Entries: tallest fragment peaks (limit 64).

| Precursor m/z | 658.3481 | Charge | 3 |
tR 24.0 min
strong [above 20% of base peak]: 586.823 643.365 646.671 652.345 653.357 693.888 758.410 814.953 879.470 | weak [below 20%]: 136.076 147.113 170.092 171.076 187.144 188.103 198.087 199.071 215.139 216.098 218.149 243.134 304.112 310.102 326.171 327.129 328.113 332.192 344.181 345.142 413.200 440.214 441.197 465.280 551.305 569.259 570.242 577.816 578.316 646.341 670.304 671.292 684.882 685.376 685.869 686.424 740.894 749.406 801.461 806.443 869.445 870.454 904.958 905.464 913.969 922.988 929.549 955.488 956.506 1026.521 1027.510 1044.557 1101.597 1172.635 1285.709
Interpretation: QSELETIAGDKDRVVNAK [0.99]
Monoisotopic mass: 1972.0225 Da
Bond coverage: 14 of 17
Measured neutral mass: 1972.022 Da
Order taken from the database: G9-D10, R13-V15
Assigned peaks:
mz,ion
147.113,y1 +K
218.149,y2 +A
332.192,y3 +N
686.424,y6 +RVV
801.461,y7 +D
929.549,y8 +K
465.280,y8(2+)
1101.597,y10 +GD
551.305,y10(2+)
1172.635,y11 +A
586.823,y11(2+)
1285.709,y12 +I
643.365,y12(2+)
693.888,y13(2+) +T
758.410,y14(2+) +E
814.953,y15(2+) +L
879.470,y16(2+) +E
922.988,y17(2+) +S
216.098,b2 +QS
345.142,b3 +E
913.969,b17(2+)
577.816,y11-H2O(2+)
578.316,y11-NH3(2+)
684.882,y13-H2O(2+)
685.376,y13-NH3(2+)
749.406,y14-H2O(2+)
806.443,y15-NH3(2+)
198.087,b2-H2O
199.071,b2-NH3
327.129,b3-H2O
328.113,b3-NH3
440.214,b4-H2O
441.197,b4-NH3
569.259,b5-H2O
570.242,b5-NH3
670.304,b6-H2O
671.292,b6-NH3
869.445,b16-H2O(2+)
904.958,b17-H2O(2+)
905.464,b17-NH3(2+)
188.103,a2
652.345,precursor-H2O(3+)
187.144,internal TI-CO
215.139,internal TI
243.134,internal EL
326.171,internal LET-H2O
344.181,internal LET

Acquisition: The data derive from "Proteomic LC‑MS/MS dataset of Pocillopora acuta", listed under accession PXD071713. Species: Pocillopora acuta. Sample conditions: material: whole larvae (pool of 10); time: planula larva. Cleavage enzyme: trypsin. Fragmentation by HCD; spectra measured on Q Exactive HF.